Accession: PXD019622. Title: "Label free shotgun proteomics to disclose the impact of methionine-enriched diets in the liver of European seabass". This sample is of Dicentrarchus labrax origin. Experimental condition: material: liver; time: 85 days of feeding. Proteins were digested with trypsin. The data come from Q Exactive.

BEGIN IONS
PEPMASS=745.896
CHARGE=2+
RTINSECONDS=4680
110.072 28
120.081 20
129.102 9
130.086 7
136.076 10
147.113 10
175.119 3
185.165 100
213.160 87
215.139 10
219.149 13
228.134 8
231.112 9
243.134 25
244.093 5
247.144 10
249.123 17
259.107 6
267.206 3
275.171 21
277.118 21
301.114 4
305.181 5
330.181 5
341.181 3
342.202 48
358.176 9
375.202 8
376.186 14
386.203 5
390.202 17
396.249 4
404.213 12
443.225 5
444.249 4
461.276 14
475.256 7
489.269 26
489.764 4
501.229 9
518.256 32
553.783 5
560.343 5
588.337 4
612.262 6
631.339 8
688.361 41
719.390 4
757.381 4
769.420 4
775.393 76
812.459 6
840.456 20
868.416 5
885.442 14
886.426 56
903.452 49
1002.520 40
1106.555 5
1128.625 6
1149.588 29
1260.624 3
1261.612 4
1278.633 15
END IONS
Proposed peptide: VLEFVQSGINEGAK
Est. probability: 99%
Modified residues: none
Formula: C66H107N17O22
Monoisotopic mass: 1489.7777 Da
Explained intensity: 86%
Annotated peaks:
147.113,y1
275.171,y3
404.213,y4
518.256,y5
631.339,y6
688.361,y7
775.393,y8
903.452,y9
1002.520,y10
1149.588,y11
1278.633,y12
213.160,b2
342.202,b3
489.269,b4
588.337,b5
129.102,y1-H2O
130.086,y1-NH3
386.203,y4-H2O
501.229,y5-NH3
757.381,y8-H2O
885.442,y9-H2O
886.426,y9-NH3
443.225,y9-H2O^2
1260.624,y12-H2O
1261.612,y12-NH3
185.165,a2
461.276,a4
560.343,a5
215.139,internal LE-CO
219.149,internal FV-CO
228.134,internal VQ
243.134,internal LE
244.093,internal NE
247.144,internal FV
249.123,internal EF-CO
259.107,internal EF-H2O
277.118,internal EF
301.114,internal NEG
358.176,internal EFV-H2O
375.202,internal FVQ
376.186,internal EFV
390.202,internal LEF
120.081,imm. F
Probable second peptide in the scan: RLEAELGAHEPAIQSVLDTGK/3 at m/z 745.40, with y3 305.181, y7 719.390, b7 769.420, b8 840.456, b10 1106.555, y11 1128.625